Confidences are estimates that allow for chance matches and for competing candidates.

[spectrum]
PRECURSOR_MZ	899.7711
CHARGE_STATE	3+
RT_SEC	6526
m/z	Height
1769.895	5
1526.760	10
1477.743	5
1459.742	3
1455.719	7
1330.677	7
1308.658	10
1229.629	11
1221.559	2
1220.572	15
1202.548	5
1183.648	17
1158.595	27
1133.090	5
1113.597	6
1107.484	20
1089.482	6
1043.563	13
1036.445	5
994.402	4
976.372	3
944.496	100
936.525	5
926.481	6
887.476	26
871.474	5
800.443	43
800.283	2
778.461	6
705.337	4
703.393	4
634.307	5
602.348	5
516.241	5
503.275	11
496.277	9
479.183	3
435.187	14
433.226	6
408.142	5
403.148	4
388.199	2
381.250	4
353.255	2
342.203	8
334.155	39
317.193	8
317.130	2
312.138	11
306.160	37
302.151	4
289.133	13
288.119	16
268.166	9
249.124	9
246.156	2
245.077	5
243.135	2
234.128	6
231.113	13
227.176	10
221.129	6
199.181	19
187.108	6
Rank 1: LLDEYATDDAIFTADVGSPTVWAAR (confidence 99%)
Modified residues: none; Formula: C121H181N29O41; Calculated mass: 2696.2970 Da; Mass error: -2.0 ppm; Explained intensity: 63%; Backbone bonds with an ion: 18 of 24; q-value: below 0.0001; Neutral mass: 2696.291 Da
Fragment annotation:
246.156 y2 +AR
317.193 y3 +A
503.275 y4 +W
602.348 y5 +V
703.393 y6 +T
800.443 y7 +P
887.476 y8 +S
944.496 y9 +G
1043.563 y10 +V
1158.595 y11 +D
1229.629 y12 +A
1330.677 y13 +T
1477.743 y14 +F
227.176 b2 +LL
342.203 b3 +D
634.307 b5 +EY
1036.445 b9
1107.484 b10 +A
1220.572 b11 +I
926.481 y9-H2O
1459.742 y14-H2O
1089.482 b10-H2O
1202.548 b11-H2O
199.181 a2
221.129 internal FT-CO
231.113 internal FT-H2O
245.077 internal DE
249.124 internal FT
288.119 internal ATD
403.148 internal ATDD
408.142 internal DEY
435.187 internal FTAD

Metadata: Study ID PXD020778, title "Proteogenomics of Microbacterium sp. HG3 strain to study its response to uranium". The sample was prepared from Microbacterium sp. Proteins were separated by SDS-PAGE, gel bands were excised and digested with trypsin, and peptides were analysed by nanoLC-MS/MS with a 180-min gradient on a Q Exactive HF. Sample details: strain: HG3. Digested with trypsin. The measurements were made on Q Exactive HF.